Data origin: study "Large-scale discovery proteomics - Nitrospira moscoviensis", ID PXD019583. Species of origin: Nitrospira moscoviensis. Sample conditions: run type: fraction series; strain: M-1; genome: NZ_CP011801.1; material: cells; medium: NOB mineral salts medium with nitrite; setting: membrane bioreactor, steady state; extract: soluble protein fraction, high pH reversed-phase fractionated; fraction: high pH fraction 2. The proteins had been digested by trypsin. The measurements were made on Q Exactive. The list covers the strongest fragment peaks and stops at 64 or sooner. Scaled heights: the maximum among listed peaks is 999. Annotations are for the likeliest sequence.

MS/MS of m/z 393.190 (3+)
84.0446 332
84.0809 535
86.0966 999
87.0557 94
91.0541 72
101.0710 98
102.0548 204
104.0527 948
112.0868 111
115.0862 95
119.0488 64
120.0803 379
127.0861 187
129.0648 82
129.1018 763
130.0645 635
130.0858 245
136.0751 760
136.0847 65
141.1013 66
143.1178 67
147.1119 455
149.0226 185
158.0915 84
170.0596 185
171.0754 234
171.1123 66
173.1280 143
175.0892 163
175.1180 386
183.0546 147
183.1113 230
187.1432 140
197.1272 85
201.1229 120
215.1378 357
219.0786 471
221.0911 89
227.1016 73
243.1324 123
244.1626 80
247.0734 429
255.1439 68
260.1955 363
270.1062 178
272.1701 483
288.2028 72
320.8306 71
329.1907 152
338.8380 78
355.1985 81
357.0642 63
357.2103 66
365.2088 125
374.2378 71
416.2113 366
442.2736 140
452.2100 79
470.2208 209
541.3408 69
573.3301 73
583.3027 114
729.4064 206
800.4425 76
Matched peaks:
84.0446: imm. E-H2O
84.0809: imm. K-NH3
86.0966: imm. L/I
102.0548: imm. E
104.0527: imm. M
129.1018: y1-H2O
130.0858: y1-NH3
147.1119: y1
219.0786: a2
247.0734: b2
260.1955: y2
355.1985: internal PEK
357.2103: y3-H2O
365.2088: y6++
470.2208: internal PEKD
583.3027: internal PEKDL
729.4064: y6
800.4425: y7
First choice: MDMAPEKDLK
Match probability: 0.99
Share of listed intensity explained: 46%
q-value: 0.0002
Order not fixed by the main ion series: M1-D2, P5-D8